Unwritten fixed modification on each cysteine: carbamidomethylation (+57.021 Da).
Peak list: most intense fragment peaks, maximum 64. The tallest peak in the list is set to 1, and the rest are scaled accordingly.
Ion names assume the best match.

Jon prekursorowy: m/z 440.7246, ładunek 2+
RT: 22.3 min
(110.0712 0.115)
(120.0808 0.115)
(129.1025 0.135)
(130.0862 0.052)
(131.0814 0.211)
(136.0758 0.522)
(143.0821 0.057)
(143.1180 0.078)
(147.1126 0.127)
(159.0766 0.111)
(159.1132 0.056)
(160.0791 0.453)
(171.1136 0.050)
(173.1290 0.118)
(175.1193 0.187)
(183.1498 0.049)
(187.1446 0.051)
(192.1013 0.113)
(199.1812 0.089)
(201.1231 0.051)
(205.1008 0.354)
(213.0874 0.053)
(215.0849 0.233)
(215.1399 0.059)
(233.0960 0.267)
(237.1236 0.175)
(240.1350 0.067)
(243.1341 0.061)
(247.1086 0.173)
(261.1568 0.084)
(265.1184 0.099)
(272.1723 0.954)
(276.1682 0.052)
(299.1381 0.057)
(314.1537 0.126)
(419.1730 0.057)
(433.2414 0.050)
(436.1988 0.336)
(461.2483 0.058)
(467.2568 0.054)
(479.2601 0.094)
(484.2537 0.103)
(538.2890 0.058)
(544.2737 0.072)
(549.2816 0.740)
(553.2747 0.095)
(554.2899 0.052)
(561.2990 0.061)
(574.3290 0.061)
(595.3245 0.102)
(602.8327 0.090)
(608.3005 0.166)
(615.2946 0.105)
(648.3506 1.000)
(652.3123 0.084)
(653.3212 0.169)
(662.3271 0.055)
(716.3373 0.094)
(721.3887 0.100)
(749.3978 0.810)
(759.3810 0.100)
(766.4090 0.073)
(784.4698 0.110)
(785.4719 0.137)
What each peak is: 175.12 = y1, 205.10 = a2, 215.08 = b2-H2O, 233.10 = b2, 276.17 = y2, 314.15 = b3-H2O, 419.17 = y3-NH3, 436.20 = y3, 549.28 = y4, 648.35 = y5, 749.40 = y6
Sequence: MTVLCTR
ID confidence: 0.99
Error: +4.5 ppm; Explained intensity: 39%; Bond coverage: 6 of 6; From protein: Annexin A6 (Anxa6, P14824); Protein positions: 548-554; Protein's organism: Mus musculus; Neutral mass: 879.435 Da; Termini: one end was not made by the enzyme; Order taken from the database: none

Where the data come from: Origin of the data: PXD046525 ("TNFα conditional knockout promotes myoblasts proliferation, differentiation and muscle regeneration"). Taxon: Mus musculus. The protein sample was treated with trypsin for digestion. Peptides were fragmented with HCD and the spectra were recorded on Orbitrap Exploris 480.